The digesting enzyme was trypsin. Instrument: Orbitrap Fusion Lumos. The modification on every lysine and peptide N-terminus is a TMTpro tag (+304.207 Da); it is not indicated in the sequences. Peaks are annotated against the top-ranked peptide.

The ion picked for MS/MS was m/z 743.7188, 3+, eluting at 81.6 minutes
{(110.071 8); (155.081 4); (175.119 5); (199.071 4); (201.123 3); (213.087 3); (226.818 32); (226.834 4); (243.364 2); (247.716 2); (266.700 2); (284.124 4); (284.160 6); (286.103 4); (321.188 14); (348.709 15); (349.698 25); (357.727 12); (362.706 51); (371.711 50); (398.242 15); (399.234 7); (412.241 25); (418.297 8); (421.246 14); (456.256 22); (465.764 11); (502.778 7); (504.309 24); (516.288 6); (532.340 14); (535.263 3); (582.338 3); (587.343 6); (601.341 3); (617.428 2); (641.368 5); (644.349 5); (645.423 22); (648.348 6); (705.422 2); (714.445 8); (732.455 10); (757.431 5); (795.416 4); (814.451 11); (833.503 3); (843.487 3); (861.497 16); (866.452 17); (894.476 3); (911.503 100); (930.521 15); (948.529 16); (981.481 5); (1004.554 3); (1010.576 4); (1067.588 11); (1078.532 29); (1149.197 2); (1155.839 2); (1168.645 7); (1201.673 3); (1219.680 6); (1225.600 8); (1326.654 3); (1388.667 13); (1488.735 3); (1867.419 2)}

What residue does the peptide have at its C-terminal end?
Arginine, symbol R.

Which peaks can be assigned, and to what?
110.071 -> H immonium, 175.119 -> y1, 284.124 -> int(PDA), 321.188 -> b3²⁺, 362.706 -> b4-H2O²⁺, 371.711 -> b4²⁺, 412.241 -> b5-H2O²⁺, 421.246 -> b5²⁺, 502.778 -> b6²⁺, 504.309 -> b2, 535.263 -> y4, 641.368 -> b3, 648.348 -> y5, 795.416 -> y6, 866.452 -> y7, 981.481 -> y8, 1004.554 -> b6, 1078.532 -> y9, 1225.600 -> y10, 1388.667 -> y11

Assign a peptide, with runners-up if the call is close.
AQHTVYFPDAFLTQMR [99%]
Apparently also in the isolation window: INLSESLTGVPGLQVQNR, 3+, precursor 743.76. Ions: 516.288 -> y4, 532.340 -> b2, 644.349 -> y5, 645.423 -> b3, 732.455 -> b4, 757.431 -> y6, 814.451 -> y7, 861.497 -> b5, 911.503 -> y8, 948.529 -> b6, 1010.576 -> y9, 1067.588 -> y10, 1168.645 -> y11, 1219.680 -> b9